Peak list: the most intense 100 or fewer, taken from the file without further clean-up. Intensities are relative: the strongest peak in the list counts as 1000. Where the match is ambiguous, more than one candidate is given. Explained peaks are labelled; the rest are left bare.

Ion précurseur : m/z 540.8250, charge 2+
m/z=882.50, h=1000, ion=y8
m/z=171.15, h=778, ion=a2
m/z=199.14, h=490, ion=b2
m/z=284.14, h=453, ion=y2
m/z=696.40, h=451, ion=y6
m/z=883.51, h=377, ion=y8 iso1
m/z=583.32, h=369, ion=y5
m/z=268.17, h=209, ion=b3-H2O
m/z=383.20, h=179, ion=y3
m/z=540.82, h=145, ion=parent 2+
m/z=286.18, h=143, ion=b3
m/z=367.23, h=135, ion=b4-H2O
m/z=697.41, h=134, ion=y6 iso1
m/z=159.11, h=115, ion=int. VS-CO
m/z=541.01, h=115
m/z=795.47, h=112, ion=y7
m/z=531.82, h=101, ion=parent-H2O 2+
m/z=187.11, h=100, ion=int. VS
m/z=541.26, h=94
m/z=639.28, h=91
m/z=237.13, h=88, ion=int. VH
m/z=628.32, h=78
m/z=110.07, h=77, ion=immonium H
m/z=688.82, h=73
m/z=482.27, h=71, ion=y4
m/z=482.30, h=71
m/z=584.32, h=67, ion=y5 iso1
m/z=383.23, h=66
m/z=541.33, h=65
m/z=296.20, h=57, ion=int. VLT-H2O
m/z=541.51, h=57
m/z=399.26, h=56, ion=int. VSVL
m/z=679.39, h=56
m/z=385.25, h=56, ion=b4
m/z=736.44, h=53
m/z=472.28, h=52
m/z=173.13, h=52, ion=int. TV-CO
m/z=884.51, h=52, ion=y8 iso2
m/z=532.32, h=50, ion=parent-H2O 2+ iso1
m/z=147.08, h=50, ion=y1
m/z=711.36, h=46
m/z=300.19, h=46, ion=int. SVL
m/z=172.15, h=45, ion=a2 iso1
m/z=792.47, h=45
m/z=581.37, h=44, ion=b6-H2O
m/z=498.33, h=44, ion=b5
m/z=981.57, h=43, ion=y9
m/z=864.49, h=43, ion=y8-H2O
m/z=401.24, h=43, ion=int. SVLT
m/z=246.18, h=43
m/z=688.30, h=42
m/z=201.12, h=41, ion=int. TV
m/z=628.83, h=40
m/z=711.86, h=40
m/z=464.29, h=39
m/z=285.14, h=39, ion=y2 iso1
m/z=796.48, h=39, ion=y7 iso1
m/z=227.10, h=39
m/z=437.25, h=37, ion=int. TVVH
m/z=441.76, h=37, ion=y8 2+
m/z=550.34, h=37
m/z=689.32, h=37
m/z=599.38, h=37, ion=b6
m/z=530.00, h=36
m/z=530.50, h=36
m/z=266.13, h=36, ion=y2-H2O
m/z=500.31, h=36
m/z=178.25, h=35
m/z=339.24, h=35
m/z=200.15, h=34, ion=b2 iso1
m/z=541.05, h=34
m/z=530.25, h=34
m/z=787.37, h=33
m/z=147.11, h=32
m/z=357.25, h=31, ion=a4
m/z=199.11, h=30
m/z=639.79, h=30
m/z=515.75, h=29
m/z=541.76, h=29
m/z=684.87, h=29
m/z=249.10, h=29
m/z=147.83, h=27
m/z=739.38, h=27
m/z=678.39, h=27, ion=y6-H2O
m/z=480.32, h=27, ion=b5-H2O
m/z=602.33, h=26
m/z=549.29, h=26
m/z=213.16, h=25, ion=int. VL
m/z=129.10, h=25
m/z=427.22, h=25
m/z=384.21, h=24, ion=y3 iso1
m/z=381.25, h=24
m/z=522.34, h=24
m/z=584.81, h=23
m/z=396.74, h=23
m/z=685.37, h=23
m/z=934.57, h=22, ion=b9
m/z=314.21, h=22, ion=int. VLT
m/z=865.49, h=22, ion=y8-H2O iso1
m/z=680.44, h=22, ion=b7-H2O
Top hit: VVSVLTVVHQ
How sure: high, 99%
Modifications: none
Elemental formula: C49H85N13O14
Mass error: +1.4 ppm
Explained intensity: 77%
Backbone bonds with an ion: 9 of 9
Source protein: Immunoglobulin heavy constant gamma 2 (IGHG2, P01859)
Measured neutral mass: 1079.635 Da
Cleavage: one end was not made by the enzyme
Order taken from the database: none

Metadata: In terms of species, the sample is from Homo sapiens. Sample conditions: material: blood plasma IgG; clinical group: healthy control. The digesting enzyme was trypsin. Peptides were fragmented with HCD and the spectra were recorded on Orbitrap Fusion Lumos.